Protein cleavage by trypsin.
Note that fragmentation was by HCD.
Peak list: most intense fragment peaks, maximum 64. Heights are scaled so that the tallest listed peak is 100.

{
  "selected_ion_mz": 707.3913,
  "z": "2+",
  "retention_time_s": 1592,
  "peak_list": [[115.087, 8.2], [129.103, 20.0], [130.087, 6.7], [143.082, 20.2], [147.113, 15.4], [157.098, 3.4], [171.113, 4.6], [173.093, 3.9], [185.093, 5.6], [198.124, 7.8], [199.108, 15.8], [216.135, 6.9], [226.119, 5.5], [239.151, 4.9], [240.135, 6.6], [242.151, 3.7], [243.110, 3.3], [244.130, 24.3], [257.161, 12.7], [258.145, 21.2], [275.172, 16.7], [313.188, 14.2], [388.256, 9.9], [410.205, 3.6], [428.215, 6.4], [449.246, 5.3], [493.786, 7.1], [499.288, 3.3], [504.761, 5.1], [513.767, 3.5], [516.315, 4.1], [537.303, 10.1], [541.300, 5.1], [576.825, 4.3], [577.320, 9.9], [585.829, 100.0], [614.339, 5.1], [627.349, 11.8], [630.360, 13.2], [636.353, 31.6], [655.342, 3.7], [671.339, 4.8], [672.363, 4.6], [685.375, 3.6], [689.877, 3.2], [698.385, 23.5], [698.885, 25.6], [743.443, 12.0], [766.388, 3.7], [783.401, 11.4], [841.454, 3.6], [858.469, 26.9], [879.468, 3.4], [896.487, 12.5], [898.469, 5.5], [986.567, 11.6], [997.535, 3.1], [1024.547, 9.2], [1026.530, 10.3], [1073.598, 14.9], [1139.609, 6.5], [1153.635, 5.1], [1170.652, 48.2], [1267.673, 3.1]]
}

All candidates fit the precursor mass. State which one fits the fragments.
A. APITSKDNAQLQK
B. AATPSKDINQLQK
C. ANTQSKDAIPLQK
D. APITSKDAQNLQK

Answer: B (AATPSKDINQLQK). The counts of b and y ions that match are 9 for A, 23 for B, 7 for C and 8 for D.

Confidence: confident, 99%
Labelled peaks: 115.087 a2, 129.103 y1-H2O, 130.087 y1-NH3, 143.082 b2, 147.113 y1, 157.098 internal-PS-CO, 171.113 internal-TP-CO, 173.093 internal-AT, 185.093 internal-PS, 199.108 internal-TP, 216.135 a3, 226.119 b3-H2O, 242.151 internal-QL, 243.110 internal-NQ, 244.130 b3, 257.161 y2-H2O, 258.145 y2-NH3, 275.172 y2, 313.188 internal-PSK, 388.256 y3, 410.205 b5-H2O, 428.215 b5, 493.786 y8(2+), 499.288 y4-NH3, 504.761 b10-H2O(2+), 513.767 b10(2+), 516.315 y4, 537.303 y9(2+), 541.300 internal-PSKDI, 576.825 y10-H2O(2+), 577.320 y10-NH3(2+), 585.829 y10(2+), 627.349 y11-H2O(2+), 630.360 y5, 636.353 y11(2+), 655.342 internal-PSKDIN, 671.339 b7, 698.385 prec-H2O(2+), 698.885 prec-H2O(2+) iso1, 743.443 y6, 858.469 y7, 898.469 b9, 986.567 y8, 1026.530 b10, 1073.598 y9, 1139.609 b11, 1153.635 y10-NH3, 1170.652 y10, 1267.673 b12